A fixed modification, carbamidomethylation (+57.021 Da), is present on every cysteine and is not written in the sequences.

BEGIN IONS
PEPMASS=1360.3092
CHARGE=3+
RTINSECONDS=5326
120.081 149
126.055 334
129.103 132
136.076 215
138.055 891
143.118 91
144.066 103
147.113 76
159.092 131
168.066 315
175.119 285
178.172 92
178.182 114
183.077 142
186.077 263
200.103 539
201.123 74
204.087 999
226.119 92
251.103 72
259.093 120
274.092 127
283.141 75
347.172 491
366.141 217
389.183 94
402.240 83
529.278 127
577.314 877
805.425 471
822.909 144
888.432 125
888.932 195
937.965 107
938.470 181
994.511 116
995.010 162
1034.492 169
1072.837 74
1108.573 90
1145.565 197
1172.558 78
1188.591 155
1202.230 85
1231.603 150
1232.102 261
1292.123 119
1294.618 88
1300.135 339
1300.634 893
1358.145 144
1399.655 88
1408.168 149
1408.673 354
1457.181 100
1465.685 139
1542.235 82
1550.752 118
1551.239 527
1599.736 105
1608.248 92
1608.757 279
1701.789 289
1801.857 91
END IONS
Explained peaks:
* 175.119 = y1
* 577.314 = y5
* 805.425 = y7
* 1145.565 = y10
* 822.909 = y15++
* 888.432 = y16++
* 937.965 = y17++
* 994.511 = y18++
* 1231.603 = y22++
* 1300.135 = y23++
* 1408.168 = y25++
* 1465.685 = y26++
* 1608.248 = y29++
* 200.103 = b2
* 347.172 = b3
* 1399.655 = y25-NH3++
* 1457.181 = y26-NH3++
* 1542.235 = y28-NH3++
* 1599.736 = y29-NH3++
* 183.077 = b2-NH3
* 120.081 = Imm-F
* 159.092 = Imm-W
* 888.932 = y16++ isotope
* 938.470 = y17++ isotope
* 995.010 = y18++ isotope
* 1232.102 = y22++ isotope
* 1300.634 = y23++ isotope
* 1408.673 = y25++ isotope
* 1608.757 = y29++ isotope
Sequence: AQFMSLWDGLDTDHSCQVIVMGATNRPQDLDSAIMR
ID confidence: 90%
Modified residues: only the fixed ones | Molecular formula: C172H272N50O57S4 | Order not shown by the fragments: A1-Q2, M4-W7, D8-L10, T12-D13, S15-V18, G22-R26, P27-D29, L30-D31, S32-M35

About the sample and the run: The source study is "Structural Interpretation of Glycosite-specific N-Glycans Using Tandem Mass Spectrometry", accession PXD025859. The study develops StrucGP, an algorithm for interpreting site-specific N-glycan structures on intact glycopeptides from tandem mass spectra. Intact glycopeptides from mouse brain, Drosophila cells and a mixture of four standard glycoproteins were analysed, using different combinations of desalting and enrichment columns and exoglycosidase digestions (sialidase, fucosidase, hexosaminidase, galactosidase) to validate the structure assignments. The sample: organism: Mus musculus; material: brain; treatment: untreated; extract: MAX glycopeptide enrichment. The digest was prepared with trypsin. Instrument: Orbitrap Fusion Lumos, HCD.